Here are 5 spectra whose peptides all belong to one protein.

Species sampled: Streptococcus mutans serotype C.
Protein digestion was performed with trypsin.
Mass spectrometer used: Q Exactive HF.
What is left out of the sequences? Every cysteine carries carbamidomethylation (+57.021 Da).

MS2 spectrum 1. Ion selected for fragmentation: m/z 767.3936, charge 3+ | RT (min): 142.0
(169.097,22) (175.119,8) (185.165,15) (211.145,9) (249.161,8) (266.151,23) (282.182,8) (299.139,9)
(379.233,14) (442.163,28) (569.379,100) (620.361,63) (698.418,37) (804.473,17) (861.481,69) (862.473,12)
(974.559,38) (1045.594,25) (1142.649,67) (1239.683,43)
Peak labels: 175.12 (y(1)); 569.38 (y(5)); 698.42 (y(6)); 861.48 (y(7)); 974.56 (y(8)); 1045.59 (y(9)); 1142.65 (y(10)); 620.36 (y(11)^2); 442.16 (b(3)); 299.14 (a(2)); 169.10 (int(PA)); 211.15 (int(PL)); 266.15 (int(PPA)); 282.18 (int(PAL)); 379.23 (int(PPAL))
Sequences that fit:
1. YYDFIEVMPPALYEPLLAR - 99%

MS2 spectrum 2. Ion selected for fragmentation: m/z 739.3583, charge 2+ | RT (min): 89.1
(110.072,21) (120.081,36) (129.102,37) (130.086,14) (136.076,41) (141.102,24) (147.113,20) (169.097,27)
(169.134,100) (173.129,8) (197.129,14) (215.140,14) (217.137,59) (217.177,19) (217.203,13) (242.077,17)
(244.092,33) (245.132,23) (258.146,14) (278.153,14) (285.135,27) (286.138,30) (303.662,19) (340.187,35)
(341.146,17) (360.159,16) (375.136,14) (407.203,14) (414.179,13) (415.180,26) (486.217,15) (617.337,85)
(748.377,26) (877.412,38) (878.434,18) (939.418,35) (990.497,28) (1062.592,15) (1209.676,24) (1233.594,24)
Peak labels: 147.11 (y(1)); 278.15 (y(2)); 407.20 (y(3)); 617.34 (y(5)); 748.38 (y(6)); 877.41 (y(7)); 990.50 (y(8)); 1233.59 (y(10)); 245.13 (b(2)); 360.16 (b(3)); 129.10 (y(1)-18); 130.09 (y(1)-17); 217.14 (a(2)); 340.19 (int(PLE)); 375.14 (int(MDQ)); 486.22 (int(DQIE))
Sequences that fit:
1. LMDQIEMPLEMK - 99%

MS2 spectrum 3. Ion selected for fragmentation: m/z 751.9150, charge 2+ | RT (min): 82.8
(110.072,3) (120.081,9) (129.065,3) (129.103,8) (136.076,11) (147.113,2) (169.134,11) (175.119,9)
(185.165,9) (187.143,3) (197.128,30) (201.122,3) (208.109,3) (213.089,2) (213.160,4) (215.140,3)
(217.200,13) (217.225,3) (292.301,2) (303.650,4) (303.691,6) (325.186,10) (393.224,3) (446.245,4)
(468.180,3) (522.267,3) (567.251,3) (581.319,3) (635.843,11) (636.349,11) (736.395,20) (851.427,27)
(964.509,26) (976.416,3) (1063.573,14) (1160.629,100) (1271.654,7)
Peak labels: 175.12 (y(1)); 393.22 (y(3)); 522.27 (y(4)); 736.40 (y(6)); 851.43 (y(7)); 964.51 (y(8)); 1063.57 (y(9)); 1160.63 (y(10)); 215.14 (b(2)); 1271.65 (y(11)-17); 635.84 (y(11)-18^2); 197.13 (b(2)-18); 325.19 (b(3)-18); 187.14 (a(2)); 185.17 (int(VI-28)); 213.16 (int(VI)); 120.08 (immonium F); 636.35 (y(11)-18^2 iso1)
Sequences that fit:
1. ITQPVIDTLEFAR - 99%

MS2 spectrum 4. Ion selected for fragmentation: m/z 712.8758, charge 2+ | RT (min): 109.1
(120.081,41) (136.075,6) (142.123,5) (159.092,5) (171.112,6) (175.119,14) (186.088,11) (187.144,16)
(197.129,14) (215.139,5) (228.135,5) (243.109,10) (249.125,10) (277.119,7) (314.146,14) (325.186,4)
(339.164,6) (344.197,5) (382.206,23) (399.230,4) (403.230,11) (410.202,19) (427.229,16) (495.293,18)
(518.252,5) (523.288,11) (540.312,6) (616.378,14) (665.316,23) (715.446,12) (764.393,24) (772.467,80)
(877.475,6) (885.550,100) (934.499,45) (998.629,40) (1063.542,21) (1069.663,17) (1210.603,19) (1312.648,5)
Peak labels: 175.12 (y(1)); 403.23 (y(3)); 518.25 (y(4)); 665.32 (y(5)); 764.39 (y(6)); 877.48 (y(7)); 934.50 (y(8)); 1063.54 (y(9)); 1210.60 (y(10)); 215.14 (b(2)); 197.13 (b(2)-18); 344.20 (b(3)-18); 187.14 (a(2)); 120.08 (immonium F)
Sequences that fit:
1. ITFEGLVFDVER - 99%
Apparently also in the isolation window: LGANAILGVSIAVAR [z=2] - 171.11 (b(2)); 427.23 (b(5)); 540.31 (b(6)); 616.38 (y(6)); 715.45 (y(7)); 772.47 (y(8)); 885.55 (y(9)); 998.63 (y(10))

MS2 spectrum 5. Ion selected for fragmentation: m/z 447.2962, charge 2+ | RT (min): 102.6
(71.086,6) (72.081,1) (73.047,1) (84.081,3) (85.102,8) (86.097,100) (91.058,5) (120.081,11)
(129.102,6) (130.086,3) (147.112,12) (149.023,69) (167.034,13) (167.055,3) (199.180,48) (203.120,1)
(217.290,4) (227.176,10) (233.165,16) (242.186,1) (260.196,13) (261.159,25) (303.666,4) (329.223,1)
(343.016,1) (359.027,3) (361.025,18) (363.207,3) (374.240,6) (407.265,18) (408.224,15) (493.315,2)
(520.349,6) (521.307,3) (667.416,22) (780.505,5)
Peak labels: 147.11 (y(1)); 260.20 (y(2)); 407.27 (y(3)); 520.35 (y(4)); 667.42 (y(5)); 780.51 (y(6)); 227.18 (b(2)); 374.24 (b(3)); 129.10 (y(1)-18); 130.09 (y(1)-17); 242.19 (y(2)-18); 199.18 (a(2)); 233.17 (int(LF-28)); 261.16 (int(LF)); 408.22 (int(FIF)); 521.31 (int(LFIF)); 84.08 (immonium K-17); 86.10 (immonium L/I); 120.08 (immonium F)
Sequences that fit:
1. LLFIFLK - 99%

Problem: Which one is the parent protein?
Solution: DNA polymerase III PolC-type (polC, Q8DWE0).

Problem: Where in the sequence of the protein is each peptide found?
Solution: LMDQIEMPLEMK (8-19), ITFEGLVFDVER (242-253), ITQPVIDTLEFAR (530-542), LLFIFLK (580-586), YYDFIEVMPPALYEPLLAR (690-708).

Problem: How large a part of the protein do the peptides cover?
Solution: 63 of the 1465 residues, or 4%.